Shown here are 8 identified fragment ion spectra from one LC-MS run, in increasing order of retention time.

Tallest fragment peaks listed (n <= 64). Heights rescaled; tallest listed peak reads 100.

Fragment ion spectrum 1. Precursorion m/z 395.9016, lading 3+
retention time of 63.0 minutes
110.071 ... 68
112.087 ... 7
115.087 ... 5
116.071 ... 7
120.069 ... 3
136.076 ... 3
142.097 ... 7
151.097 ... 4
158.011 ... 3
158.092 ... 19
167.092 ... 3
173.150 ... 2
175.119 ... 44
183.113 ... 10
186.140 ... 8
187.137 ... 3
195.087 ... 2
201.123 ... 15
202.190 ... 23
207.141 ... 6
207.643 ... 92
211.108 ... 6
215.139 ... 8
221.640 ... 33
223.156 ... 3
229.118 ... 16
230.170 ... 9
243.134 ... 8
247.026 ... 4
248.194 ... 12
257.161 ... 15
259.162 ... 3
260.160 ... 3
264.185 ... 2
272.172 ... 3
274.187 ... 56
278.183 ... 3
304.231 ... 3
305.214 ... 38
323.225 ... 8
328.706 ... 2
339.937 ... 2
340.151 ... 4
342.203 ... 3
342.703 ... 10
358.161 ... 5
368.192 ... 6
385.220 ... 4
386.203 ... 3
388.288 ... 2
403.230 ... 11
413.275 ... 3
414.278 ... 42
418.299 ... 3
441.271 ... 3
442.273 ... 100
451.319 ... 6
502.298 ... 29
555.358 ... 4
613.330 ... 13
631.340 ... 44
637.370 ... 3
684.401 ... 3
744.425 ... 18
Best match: (tmtpro)-HIEVEVR (99%)
Cleavages seen: 6 of 6
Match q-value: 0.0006
Annotation: 442.273 -> b1; 110.071 -> imm. H; 274.187 -> y2; 175.119 -> y1; 631.340 -> y5; 414.278 -> a1; 305.214 -> whole tag; 221.640 -> b1++; 502.298 -> y4; 158.092 -> y1-NH3; 744.425 -> y6; 229.118 -> EV internal; 201.123 -> EV-CO internal; 257.161 -> y2-NH3; 613.330 -> y5-H2O; 403.230 -> y3; 342.703 -> b3++; 215.139 -> IE-CO internal; 243.134 -> IE internal; 112.087 -> imm. R-NH3; 211.108 -> EV-H2O internal; 358.161 -> EVE internal; 340.151 -> EVE-H2O internal; 555.358 -> b2; 385.220 -> y3-H2O; 386.203 -> y3-NH3; 342.203 -> IEV internal; 278.183 -> b2++; 684.401 -> b3

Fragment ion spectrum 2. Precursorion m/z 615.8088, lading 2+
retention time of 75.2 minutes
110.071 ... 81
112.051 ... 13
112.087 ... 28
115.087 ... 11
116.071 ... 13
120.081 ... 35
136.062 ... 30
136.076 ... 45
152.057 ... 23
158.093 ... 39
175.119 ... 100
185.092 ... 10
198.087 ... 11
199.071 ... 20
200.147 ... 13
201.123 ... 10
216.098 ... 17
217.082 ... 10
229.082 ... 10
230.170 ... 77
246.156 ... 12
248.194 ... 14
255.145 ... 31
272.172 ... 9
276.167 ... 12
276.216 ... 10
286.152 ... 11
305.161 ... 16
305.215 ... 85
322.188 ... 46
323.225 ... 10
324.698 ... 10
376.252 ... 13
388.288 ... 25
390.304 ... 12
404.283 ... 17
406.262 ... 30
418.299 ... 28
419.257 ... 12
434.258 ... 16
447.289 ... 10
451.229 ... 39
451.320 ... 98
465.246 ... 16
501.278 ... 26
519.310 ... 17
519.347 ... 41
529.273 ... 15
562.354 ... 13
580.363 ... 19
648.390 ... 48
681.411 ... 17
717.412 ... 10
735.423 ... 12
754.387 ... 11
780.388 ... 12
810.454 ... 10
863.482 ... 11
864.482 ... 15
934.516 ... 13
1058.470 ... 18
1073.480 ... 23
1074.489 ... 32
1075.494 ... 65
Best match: (tmtpro)-C(cam)LSDEFR (90%)
Cleavages seen: 4 of 6
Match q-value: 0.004
Annotation: 175.119 -> y1; 305.215 -> whole tag; 322.188 -> y2; 158.093 -> y1-NH3; 451.229 -> y3; 120.081 -> imm. F; 112.087 -> imm. R-NH3; 465.246 -> b1; 305.161 -> y2-NH3; 780.388 -> b4
Probably mixed in: (tmtpro)-TLESQAVETEK(tmtpro) (3+, m/z 615.02): 451.320 -> y1; 519.347 -> b2; 580.363 -> y2; 648.390 -> b3; 681.411 -> y3; 735.423 -> b4; 810.454 -> y4; 863.482 -> b5; 934.516 -> b6

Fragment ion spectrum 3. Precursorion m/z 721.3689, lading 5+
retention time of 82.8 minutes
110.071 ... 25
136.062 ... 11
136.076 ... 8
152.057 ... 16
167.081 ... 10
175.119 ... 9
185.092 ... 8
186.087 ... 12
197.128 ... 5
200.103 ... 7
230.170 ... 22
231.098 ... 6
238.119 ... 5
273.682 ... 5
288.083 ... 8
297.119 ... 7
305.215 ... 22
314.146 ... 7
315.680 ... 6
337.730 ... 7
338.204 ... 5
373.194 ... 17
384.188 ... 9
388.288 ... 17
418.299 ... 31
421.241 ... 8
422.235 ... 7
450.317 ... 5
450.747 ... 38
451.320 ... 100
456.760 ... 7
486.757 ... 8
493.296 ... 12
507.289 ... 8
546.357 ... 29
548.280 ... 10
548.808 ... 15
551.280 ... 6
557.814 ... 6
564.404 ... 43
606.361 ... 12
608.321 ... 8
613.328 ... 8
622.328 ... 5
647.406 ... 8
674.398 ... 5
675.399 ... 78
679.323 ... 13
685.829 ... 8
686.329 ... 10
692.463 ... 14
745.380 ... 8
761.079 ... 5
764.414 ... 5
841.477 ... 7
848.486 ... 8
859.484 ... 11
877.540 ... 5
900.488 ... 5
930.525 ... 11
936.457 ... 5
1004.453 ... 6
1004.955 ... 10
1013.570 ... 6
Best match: (tmtpro)-LQEPSAQANC(cam)C(cam)DSEK(tmtpro)NGDIGQQIK(tmtpro) (90%)
Cleavages seen: 9 of 23
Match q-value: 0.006
Annotation: 451.320 -> y1; 675.399 -> b3; 564.404 -> y2; 418.299 -> b1; 546.357 -> b2; 305.215 -> whole tag; 692.463 -> y3; 859.484 -> b5; 930.525 -> b6; 384.188 -> PSAQ internal; 647.406 -> a3; 841.477 -> b5-H2O; 314.146 -> QAN internal; 877.540 -> y5; 764.414 -> DSEK(tmtpro) internal

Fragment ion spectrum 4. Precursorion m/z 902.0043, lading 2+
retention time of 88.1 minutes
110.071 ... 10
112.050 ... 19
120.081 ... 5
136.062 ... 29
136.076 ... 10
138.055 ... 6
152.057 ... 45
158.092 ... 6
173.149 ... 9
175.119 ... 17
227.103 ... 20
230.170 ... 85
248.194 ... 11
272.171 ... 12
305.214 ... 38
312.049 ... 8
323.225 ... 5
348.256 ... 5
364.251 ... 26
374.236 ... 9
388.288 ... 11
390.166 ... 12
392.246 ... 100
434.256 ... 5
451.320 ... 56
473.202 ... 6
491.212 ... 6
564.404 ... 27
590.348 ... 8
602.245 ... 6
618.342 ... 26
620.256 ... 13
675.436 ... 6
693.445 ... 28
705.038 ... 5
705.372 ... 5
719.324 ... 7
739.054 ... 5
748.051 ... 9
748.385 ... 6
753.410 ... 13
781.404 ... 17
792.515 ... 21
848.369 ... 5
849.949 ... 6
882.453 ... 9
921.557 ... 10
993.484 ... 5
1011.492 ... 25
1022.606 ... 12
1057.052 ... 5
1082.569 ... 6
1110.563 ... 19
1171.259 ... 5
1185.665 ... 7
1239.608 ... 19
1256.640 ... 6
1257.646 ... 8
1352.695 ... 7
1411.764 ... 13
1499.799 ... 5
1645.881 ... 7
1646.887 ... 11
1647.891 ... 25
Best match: (tmtpro)-SPEYTEVELK(tmtpro) (99%)
Cleavages seen: 8 of 9
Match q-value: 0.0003
Annotation: 392.246 -> b1; 451.320 -> y1; 305.214 -> whole tag; 693.445 -> y3; 564.404 -> y2; 618.342 -> b3; 364.251 -> a1; 1011.492 -> b6; 792.515 -> y4; 227.103 -> PE internal; 1239.608 -> b8; 1110.563 -> b7; 781.404 -> b4; 620.256 -> PEYTE internal; 753.410 -> a4; 1411.764 -> y9; 1022.606 -> y6; 390.166 -> PEY internal; 136.076 -> imm. Y; 921.557 -> y5; 882.453 -> b5; 590.348 -> a3; 1352.695 -> b9; 1185.665 -> y7; 719.324 -> PEYTEV internal; 1082.569 -> a7; 675.436 -> y3-H2O; 491.212 -> PEYT internal; 993.484 -> b6-H2O

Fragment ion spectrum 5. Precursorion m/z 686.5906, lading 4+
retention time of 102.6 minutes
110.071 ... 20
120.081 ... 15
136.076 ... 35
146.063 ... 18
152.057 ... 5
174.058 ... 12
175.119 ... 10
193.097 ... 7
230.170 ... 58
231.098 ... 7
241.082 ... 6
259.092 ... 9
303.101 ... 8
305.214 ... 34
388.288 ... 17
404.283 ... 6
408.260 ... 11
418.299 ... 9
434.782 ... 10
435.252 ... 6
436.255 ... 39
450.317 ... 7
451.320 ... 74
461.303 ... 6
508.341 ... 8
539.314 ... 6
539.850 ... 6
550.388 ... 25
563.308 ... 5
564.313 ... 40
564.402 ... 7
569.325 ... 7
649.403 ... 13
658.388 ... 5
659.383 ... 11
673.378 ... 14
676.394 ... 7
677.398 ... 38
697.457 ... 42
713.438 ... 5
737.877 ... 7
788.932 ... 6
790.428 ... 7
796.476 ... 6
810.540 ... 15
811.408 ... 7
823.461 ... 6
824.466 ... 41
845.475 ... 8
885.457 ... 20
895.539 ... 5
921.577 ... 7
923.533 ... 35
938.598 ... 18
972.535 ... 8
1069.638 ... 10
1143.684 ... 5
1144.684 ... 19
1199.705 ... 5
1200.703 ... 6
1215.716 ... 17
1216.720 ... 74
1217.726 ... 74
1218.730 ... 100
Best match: (ac)-MEESGYESVLC(cam)VK(tmtpro)PDVHVYR (90%)
Cleavages seen: 8 of 19
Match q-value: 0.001
Annotation: 136.076 -> imm. Y; 305.214 -> whole tag; 885.457 -> y7; 110.071 -> imm. H; 146.063 -> a1; 673.378 -> y5; 174.058 -> b1; 659.383 -> y8++; 175.119 -> y1; 845.475 -> y11++; 303.101 -> b2; 788.932 -> y10++

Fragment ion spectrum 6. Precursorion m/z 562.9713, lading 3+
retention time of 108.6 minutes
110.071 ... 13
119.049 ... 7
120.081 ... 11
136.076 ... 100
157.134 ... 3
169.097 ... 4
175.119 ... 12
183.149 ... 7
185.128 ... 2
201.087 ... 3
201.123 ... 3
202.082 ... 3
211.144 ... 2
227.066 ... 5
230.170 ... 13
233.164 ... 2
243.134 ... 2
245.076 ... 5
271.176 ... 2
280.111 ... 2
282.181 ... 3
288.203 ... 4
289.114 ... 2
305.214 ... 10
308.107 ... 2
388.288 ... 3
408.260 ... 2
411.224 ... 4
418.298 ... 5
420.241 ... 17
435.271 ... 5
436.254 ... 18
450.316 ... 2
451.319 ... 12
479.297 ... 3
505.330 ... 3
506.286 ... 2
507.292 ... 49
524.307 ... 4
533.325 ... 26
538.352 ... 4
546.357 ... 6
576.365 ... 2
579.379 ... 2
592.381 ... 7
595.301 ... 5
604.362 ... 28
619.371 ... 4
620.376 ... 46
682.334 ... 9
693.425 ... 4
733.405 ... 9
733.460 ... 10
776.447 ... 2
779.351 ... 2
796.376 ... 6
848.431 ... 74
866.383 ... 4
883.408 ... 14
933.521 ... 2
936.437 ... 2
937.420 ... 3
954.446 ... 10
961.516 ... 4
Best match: (tmtpro)-MALLASNSC(cam)FIR (99%)
Cleavages seen: 11 of 11
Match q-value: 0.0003
Annotation: 507.292 -> b2; 620.376 -> b3; 436.254 -> b1; 883.408 -> y7; 175.119 -> y1; 120.081 -> imm. F; 954.446 -> y8; 733.460 -> b4; 305.214 -> whole tag; 682.334 -> y5; 592.381 -> a3; 796.376 -> y6; 595.301 -> y4; 435.271 -> y3; 288.203 -> y2; 866.383 -> y7-NH3; 479.297 -> a2; 937.420 -> y8-NH3; 271.176 -> y2-NH3; 936.437 -> y8-H2O; 779.351 -> y6-NH3; 289.114 -> SNS internal; 408.260 -> a1

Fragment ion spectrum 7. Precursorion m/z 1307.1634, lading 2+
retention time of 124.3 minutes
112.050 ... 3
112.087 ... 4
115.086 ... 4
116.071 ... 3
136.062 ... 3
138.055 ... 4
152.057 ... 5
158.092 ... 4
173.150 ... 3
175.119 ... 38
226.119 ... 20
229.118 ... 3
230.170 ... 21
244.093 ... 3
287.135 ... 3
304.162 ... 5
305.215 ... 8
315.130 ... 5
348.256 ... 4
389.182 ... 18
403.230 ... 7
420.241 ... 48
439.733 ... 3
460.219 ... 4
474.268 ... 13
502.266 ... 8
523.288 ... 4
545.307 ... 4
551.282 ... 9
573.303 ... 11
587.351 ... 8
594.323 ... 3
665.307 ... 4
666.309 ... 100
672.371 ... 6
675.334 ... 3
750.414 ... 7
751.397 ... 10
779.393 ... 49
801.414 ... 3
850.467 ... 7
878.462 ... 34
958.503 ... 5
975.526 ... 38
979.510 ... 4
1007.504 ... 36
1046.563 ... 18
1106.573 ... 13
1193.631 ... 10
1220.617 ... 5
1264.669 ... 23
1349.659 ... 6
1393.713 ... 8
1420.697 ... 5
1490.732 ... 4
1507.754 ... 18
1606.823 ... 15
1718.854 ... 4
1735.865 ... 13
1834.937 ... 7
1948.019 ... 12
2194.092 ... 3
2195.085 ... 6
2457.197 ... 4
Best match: (tmtpro)-DMDLVEVNEAFAPQYLAVER (99%)
Cleavages seen: 19 of 19
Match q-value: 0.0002
Annotation: 666.309 -> b3; 779.393 -> b4; 420.241 -> b1; 975.526 -> y8; 175.119 -> y1; 1007.504 -> b6; 878.462 -> b5; 1264.669 -> y11; 226.119 -> PQ internal; 389.182 -> PQY internal; 1507.754 -> y13; 1046.563 -> y9; 1606.823 -> y14; 1106.573 -> b7; 1735.865 -> b13; 474.268 -> y4; 1948.019 -> y17; 573.303 -> PQYLA internal; 1193.631 -> y10; 751.397 -> a4; 551.282 -> b2; 502.266 -> PQYL internal; 587.351 -> y5; 1393.713 -> y12; 305.215 -> whole tag; 850.467 -> a5; 750.414 -> y6; 1834.937 -> y16; 403.230 -> y3; 1349.659 -> b9; 2195.085 -> y19 isotope; 672.371 -> PQYLAV internal; 1420.697 -> b10; 1220.617 -> b8; 304.162 -> y2; 315.130 -> NEA internal; 958.503 -> y8-NH3; 1490.732 -> y13-NH3; 979.510 -> a6; 460.219 -> APQY internal; 112.087 -> imm. R-NH3; 158.092 -> y1-NH3; 523.288 -> a2; 2194.092 -> y19; 244.093 -> NE internal; 229.118 -> DL internal; 287.135 -> y2-NH3

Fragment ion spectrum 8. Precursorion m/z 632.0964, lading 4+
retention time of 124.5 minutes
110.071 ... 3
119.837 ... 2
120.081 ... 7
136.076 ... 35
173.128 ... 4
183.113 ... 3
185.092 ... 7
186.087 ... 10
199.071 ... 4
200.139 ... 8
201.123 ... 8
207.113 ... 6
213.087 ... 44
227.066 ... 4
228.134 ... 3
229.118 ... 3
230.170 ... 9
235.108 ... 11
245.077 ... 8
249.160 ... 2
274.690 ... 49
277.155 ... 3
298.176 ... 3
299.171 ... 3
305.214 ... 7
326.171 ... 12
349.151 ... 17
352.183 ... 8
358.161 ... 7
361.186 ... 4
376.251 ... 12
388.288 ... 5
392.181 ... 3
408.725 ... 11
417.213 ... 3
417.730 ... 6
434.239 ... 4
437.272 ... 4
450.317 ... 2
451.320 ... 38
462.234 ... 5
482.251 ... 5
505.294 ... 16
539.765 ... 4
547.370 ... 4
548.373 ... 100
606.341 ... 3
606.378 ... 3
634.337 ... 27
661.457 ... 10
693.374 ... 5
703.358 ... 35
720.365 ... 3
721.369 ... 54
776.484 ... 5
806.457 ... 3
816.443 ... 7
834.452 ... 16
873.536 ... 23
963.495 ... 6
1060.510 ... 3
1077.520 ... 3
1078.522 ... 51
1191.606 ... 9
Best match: (tmtpro)-AEESIEDIYANIPDLPK(tmtpro) (99%)
Cleavages seen: 13 of 16
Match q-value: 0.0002
Annotation: 548.373 -> y2; 721.369 -> b4; 1078.522 -> b7; 274.690 -> y2++; 213.087 -> PD internal; 451.320 -> y1; 703.358 -> b4-H2O; 136.076 -> imm. Y; 634.337 -> b3; 873.536 -> y5; 349.151 -> YAN internal; 505.294 -> b2; 834.452 -> b5; 326.171 -> IPD internal; 376.251 -> b1; 235.108 -> YA internal; 661.457 -> y3; 186.087 -> AN internal; 1191.606 -> b8; 245.077 -> ED internal; 201.123 -> SI internal; 200.139 -> NI-CO internal; 185.092 -> PD-CO internal; 358.161 -> IED internal; 305.214 -> whole tag; 816.443 -> b5-H2O; 207.113 -> YA-CO internal; 963.495 -> b6; 693.374 -> a4; 776.484 -> y4; 462.234 -> IYAN internal; 173.128 -> SI-CO internal; 227.066 -> ED-H2O internal; 437.272 -> y5++; 806.457 -> a5; 392.181 -> DIY internal; 229.118 -> DI internal; 277.155 -> IY internal; 228.134 -> NI internal; 299.171 -> ANI internal; 1060.510 -> b7-H2O; 606.341 -> a3; 183.113 -> SI-H2O internal; 249.160 -> IY-CO internal

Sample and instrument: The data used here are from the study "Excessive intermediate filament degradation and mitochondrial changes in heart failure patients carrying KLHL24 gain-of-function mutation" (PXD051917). Species of origin: Homo sapiens. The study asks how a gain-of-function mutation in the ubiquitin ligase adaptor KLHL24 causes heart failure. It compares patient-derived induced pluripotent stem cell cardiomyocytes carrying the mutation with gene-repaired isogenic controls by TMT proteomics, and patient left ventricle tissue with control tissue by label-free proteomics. Cardiomyocytes were lysed in SDS, reduced, alkylated, digested with trypsin, labelled with TMTpro, pooled and split into 20 high-pH fractions. FFPE heart tissue was digested label-free. Both were run on nanoLC C18 with Orbitrap Exploris 480 DDA. Proteolysis: trypsin. The fragmentation method was HCD, and the measurements were made on Orbitrap Exploris 480.